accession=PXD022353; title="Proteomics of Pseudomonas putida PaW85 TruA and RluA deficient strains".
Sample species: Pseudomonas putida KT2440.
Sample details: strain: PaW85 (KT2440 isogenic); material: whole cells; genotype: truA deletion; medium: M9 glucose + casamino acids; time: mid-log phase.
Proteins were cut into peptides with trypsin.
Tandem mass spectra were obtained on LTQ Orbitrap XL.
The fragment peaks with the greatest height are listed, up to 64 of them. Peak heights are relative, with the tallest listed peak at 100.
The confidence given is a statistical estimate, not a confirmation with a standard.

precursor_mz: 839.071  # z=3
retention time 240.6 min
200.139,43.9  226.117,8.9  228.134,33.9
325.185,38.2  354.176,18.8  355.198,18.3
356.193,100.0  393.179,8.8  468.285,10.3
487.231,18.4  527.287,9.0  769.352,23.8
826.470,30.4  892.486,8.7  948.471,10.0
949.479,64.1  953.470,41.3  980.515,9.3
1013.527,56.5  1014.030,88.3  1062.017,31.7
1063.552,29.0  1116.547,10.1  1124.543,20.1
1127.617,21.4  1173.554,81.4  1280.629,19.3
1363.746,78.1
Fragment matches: b3 at 356.193, y10 at 1173.554, a2 at 200.139, y8 at 953.470, b2 at 228.134, y6 at 769.352, int(PQQ) at 354.176, b4 at 487.231, y9 at 1116.547, y3 at 393.179
Matches:
  NLQMPQQAGFNLGYIAYNVMDK | probable
Modified residues: none; Molecular formula: C112H171N29O33S2; Intensity explained: 41%; Backbone bonds with an ion: 8 of 21; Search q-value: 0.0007; Protein match: Dipeptide ABC transporter-periplasmic binding protein (dppA-III, Q88PG5); Location: 279-300; Protein's organism: Pseudomonas putida